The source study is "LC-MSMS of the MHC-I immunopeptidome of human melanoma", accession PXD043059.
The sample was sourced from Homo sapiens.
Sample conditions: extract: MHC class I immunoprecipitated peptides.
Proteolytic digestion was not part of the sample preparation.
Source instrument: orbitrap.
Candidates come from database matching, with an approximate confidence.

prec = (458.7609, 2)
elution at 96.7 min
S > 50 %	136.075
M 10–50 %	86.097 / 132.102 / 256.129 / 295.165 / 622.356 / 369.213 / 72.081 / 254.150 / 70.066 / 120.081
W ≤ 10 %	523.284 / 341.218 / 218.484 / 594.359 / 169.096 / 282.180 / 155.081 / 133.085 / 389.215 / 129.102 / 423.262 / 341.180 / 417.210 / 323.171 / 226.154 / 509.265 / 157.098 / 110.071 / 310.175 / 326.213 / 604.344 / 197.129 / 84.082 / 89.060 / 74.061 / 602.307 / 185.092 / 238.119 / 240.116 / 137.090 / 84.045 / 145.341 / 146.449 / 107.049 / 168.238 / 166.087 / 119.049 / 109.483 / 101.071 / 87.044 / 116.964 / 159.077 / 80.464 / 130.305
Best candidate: SPALPGVYL
P(correct): 99%
Mods: none | Elemental formula: C44H69N9O12 | Theoretical neutral mass: 915.5066 Da | Mass error: +0.7 ppm | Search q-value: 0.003 | From protein: Solute carrier family 67 member A1 (SLC67A1, Q96BI1) | Location: 111-119 | Observed mass: 915.507 Da | Order not fixed by the main ion series: S1-P2, P5-G6
Peak assignments: 70.07 imm P, 72.08 imm V, 86.10 imm L/I, 132.10 y1, 136.08 imm Y, 155.08 PG internal, 157.10 a2, 169.10 PA internal, 185.09 b2, 238.12 b3-H2O, 254.15 PGV internal, 256.13 b3, 282.18 PAL internal, 295.17 y2, 341.22 a4, 369.21 b4, 417.21 PGVY internal, 523.28 b6, 594.36 a7, 604.34 b7-H2O, 622.36 b7